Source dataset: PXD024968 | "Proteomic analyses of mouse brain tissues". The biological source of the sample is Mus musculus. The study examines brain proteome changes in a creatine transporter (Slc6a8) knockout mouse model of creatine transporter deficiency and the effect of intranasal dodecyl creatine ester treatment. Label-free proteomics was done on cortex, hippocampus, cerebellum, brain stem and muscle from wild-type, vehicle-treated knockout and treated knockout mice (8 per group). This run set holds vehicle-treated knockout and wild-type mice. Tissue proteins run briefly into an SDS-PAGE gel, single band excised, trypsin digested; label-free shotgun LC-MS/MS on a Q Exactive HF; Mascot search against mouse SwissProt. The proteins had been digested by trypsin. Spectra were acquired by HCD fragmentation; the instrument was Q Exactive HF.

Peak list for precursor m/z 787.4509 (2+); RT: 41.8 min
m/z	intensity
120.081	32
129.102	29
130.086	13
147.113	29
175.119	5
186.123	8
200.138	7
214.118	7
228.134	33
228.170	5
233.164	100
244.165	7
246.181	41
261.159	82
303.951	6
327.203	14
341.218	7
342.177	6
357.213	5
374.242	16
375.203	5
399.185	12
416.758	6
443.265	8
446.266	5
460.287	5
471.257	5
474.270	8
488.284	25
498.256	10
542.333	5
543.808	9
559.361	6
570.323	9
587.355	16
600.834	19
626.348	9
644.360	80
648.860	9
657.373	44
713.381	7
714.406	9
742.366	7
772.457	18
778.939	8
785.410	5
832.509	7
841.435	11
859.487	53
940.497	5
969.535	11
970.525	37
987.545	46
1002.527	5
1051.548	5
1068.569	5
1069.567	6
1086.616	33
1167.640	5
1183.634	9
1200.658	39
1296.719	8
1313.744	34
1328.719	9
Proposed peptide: FILNVQSKPTAEVK [high, 99%]
Protein match: Titin (Ttn, A2ASS6)
Protein positions: 34182-34195
Observed mass: 1572.887 Da
Fragment annotation: 147.113 y(1), 246.181 y(2), 446.266 y(4), 644.360 y(6), 772.457 y(7), 859.487 y(8), 987.545 y(9), 1086.616 y(10), 543.808 y(10)(2+), 1200.658 y(11), 600.834 y(11)(2+), 1313.744 y(12), 657.373 y(12)(2+), 261.159 b(2), 374.242 b(3), 488.284 b(4), 587.355 b(5), 1328.719 b(12), 129.102 y(1)-H2O, 130.086 y(1)-NH3, 228.170 y(2)-H2O, 357.213 y(3)-H2O, 626.348 y(6)-H2O, 969.535 y(9)-H2O, 970.525 y(9)-NH3, 1183.634 y(11)-NH3, 1296.719 y(12)-NH3, 648.860 y(12)-NH3(2+), 471.257 b(4)-NH3, 570.323 b(5)-NH3, 785.410 b(7)-NH3, 233.164 a(2), 559.361 a(5), 778.939 precursor-NH3(2+), 186.123 int NV-CO, 200.138 int LN-CO, 214.118 int NV, 228.134 int LN, 327.203 int LNV, 341.218 int ILN, 342.177 int NVQ, 399.185 int PTAE, 498.256 int PTAEV, 120.081 F immonium